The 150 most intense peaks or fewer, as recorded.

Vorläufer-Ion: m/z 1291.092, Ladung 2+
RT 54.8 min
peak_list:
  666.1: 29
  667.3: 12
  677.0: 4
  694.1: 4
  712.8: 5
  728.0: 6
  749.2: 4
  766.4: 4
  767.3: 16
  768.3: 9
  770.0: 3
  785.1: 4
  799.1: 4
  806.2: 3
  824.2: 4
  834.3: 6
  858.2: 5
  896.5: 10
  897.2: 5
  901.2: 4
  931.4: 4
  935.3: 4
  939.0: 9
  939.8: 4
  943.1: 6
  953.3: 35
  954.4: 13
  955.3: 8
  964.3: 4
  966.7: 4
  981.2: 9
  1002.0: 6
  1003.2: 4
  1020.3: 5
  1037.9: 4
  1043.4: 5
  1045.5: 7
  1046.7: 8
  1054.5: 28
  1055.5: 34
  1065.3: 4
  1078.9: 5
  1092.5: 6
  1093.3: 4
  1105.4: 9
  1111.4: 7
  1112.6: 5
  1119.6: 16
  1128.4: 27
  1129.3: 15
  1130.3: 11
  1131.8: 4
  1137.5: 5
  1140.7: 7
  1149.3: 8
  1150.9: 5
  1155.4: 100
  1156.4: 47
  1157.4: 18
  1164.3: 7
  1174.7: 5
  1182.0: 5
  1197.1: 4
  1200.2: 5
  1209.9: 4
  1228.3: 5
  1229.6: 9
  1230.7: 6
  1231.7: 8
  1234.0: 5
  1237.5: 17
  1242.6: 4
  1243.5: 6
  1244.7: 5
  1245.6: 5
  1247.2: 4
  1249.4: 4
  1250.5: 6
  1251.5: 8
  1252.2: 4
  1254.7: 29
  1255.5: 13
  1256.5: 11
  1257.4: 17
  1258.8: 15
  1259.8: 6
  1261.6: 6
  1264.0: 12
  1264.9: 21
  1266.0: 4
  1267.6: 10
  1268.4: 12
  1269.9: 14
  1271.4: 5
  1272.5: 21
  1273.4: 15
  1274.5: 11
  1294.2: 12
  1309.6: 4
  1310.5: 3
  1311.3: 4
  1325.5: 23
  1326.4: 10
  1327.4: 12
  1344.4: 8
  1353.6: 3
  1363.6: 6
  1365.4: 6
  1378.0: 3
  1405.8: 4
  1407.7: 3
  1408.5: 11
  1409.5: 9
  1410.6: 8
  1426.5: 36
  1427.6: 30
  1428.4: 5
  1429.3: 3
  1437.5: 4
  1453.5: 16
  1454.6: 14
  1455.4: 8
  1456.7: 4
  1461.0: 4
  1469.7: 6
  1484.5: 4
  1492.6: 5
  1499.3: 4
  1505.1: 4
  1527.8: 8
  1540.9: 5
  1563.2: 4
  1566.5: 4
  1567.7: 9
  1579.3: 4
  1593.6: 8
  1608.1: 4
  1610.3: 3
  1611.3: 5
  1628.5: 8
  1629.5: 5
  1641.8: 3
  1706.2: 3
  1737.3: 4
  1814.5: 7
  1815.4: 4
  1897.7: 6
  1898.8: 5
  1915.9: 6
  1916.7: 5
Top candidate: DLDEPEDSNIQAVTTGETPYTSAK (confidence 0.90)
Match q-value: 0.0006; Order not fixed by the main ion series: D1-D3, E4-S8, N9-I10, P19-K24
Annotation:
y(6) 666.1
y(6) 13C 667.3
y(7)-H2O 749.2
y(7) 767.3
y(7) 13C 768.3
y(8) 896.5
b(8) 901.2
y(9)-H2O 935.3
y(9) 953.3
y(9) 13C 954.4
y(10) 1054.5
b(10)-NH3 1111.4
y(21)++ 1119.6
b(10) 1128.4
b(10) 13C 1129.3
y(11)-H2O 1137.5
y(11) 1155.4
y(11) 13C 1156.4
y(12)-NH3 1237.5
y(12) 1254.7
y(12) 13C 1255.5
y(13) 1325.5
y(13) 13C 1326.4
b(12) 1327.4
b(13)-H2O 1408.5
b(13)-H2O 13C 1409.5
b(13) 1426.5
b(13) 13C 1427.6
y(14) 1453.5
y(14) 13C 1454.6
b(15) 1628.5
b(15) 13C 1629.5
b(17) 1814.5
b(17) 13C 1815.4
b(18)-H2O 1897.7

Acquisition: Proteolysis: trypsin. The fragmentation method was CID. Fragment m/z values are accurate only to about 0.5.